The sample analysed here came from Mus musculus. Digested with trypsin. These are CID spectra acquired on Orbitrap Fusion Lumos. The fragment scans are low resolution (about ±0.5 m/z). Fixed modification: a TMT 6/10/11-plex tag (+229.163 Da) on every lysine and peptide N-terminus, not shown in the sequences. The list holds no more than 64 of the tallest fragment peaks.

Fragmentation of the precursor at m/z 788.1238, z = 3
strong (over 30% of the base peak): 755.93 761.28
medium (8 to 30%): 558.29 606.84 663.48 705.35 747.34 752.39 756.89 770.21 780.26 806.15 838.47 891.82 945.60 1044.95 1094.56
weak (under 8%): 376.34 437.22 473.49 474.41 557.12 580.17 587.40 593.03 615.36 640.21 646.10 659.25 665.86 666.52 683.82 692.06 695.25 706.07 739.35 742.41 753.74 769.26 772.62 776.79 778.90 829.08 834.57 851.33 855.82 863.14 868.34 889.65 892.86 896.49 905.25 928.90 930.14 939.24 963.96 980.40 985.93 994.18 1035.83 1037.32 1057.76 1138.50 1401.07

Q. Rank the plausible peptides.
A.
1) KVPSENVLGEVGDGFK - 99%

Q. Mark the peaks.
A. y3 = 580.17; b1 = 587.40; b7 2+ = 606.84; b8 2+ = 663.48; y4 = 695.25; b10-H2O 2+ or y12 2+ = 747.34; y5 = 752.39; b11 2+ = 806.15; b12 2+ = 834.57; y6 = 851.33; b13 2+ = 891.82; y7 = 980.40; y8 = 1037.32